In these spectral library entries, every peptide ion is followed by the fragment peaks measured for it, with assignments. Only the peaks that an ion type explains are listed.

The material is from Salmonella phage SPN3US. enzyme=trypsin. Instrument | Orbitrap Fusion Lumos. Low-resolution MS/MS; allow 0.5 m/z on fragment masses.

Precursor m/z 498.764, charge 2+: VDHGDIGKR
110.02 213 imm. H
175.13 136 y1
187.12 60 a2
197.14 22 b2-H2O
215.15 31 b2
334.22 44 b3-H2O
352.15 130 b3
353.22 15 b3 M+1
360.29 58 y3
391.71 999 y7^2+
440.34 91 y8-H2O^2+
449.22 322 y8^2+
473.26 248 y4
474.16 15 y4 M+1
489.80 323 prec-H2O^2+
506.14 29 b5-H2O
524.12 54 b5
588.33 71 y5
637.32 22 b6
645.28 443 y6
646.24 34 y6 M+1
782.39 106 y7
897.43 51 y8
Est. probability: 0.99

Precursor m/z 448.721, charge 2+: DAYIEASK
129.12 156 y1-H2O
136.07 999 imm. Y
147.12 154 y1
159.04 893 a2
169.07 55 b2-H2O
187.02 250 b2
216.15 81 y2-H2O
234.10 263 y2
287.19 33 y3-H2O
305.13 407 y3
322.15 40 a3
350.13 119 b3
416.24 227 y4-H2O
434.19 541 y4
439.77 112 prec-H2O^2+
529.25 33 y5-H2O
547.26 574 y5
710.33 489 y6
711.25 49 y6 M+1
Est. probability: 0.99

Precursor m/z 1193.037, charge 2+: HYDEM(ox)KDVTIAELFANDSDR
175.12 852 y1
273.12 753 a2
301.12 999 b2
377.17 736 y3
378.12 207 y3 M+1
398.20 358 b3-H2O
416.19 457 b3
492.14 200 y4
545.14 457 b4
606.27 166 y5
677.20 239 y6
692.11 104 b5
824.20 261 y7
937.39 252 y8
938.45 146 y8 M+1
1137.40 295 y10
1351.61 144 y12
Est. probability: 0.99

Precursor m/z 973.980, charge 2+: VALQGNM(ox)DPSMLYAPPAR
171.12 136 b2
175.07 226 y1
246.14 90 y2
284.21 121 b3
343.21 128 y3
412.17 88 b4
423.23 117 y4-NH3
440.22 999 y4
511.27 307 y5
674.29 235 y6
730.33 87 b7
787.38 86 y7
889.10 94 y16^2+
924.54 93 y17^2+
925.30 165 b9-NH3
964.90 318 prec-H2O^2+
1102.45 583 y10
1217.45 99 y11
Est. probability: 0.99

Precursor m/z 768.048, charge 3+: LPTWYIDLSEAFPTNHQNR
120.13 407 imm. F
136.07 999 imm. Y
159.10 104 imm. W
175.10 116 y1
183.20 180 a2
211.18 165 b2
284.20 130 a3
312.22 132 b3
417.24 128 y3
433.91 507 y7^2+
507.40 145 y8^2+
545.41 107 b9^2+
554.28 133 y4
661.34 126 b5
821.59 136 y14^2+
849.44 87 y7-NH3
866.44 693 y7
867.40 458 y7 M+1
889.40 128 b7
903.15 159 y15^2+
1002.47 108 b8
1013.48 148 y8
Est. probability: 0.99